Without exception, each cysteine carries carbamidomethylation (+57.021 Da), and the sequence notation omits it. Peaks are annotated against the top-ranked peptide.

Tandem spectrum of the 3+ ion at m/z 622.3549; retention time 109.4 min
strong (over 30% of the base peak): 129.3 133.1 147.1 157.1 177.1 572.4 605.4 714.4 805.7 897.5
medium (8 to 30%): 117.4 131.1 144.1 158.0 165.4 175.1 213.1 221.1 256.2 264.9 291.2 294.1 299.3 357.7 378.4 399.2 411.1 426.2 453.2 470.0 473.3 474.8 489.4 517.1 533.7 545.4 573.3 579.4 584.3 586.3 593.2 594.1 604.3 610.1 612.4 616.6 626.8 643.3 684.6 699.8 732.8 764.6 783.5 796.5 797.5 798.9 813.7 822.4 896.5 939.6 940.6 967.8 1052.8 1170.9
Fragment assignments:
y1: 175.1
y4: 473.3
y5: 572.4
y6: 643.3
y7: 714.4
y7++: 357.7
y8: 813.7
y11++: 586.3
y13++: 699.8
y15++: 805.7
b1: 157.1
b2: 256.2
b8: 939.6
a1: 129.3
y15-H2O++ or y8-NH3: 796.5
precursor-H2O+++: 616.6
y5 M+1: 573.3
Plausible peptides: {"(carb)-IVPDVKDEIVAAVNALR": "highly likely, 90%"}
Modifications: carbamylation on the N-terminus; Chemical formula: C82H141N23O26; Share of listed intensity explained: 33%; Precursor neutral mass: 1864.043 Da; Residues the ladder does not order: P3-D4, V5-K6, D7-E8, N14-L16

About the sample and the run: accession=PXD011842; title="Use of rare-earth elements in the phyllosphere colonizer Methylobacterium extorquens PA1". Taxonomy: Methylorubrum extorquens PA1. The sample: strain: PA1; material: bacterial cells; setting: in planta (Arabidopsis thaliana phyllosphere). For digestion, trypsin was used. The spectra come from Orbitrap Fusion, and fragmentation was by HCD. Expect fragment mass errors of up to 0.5 m/z.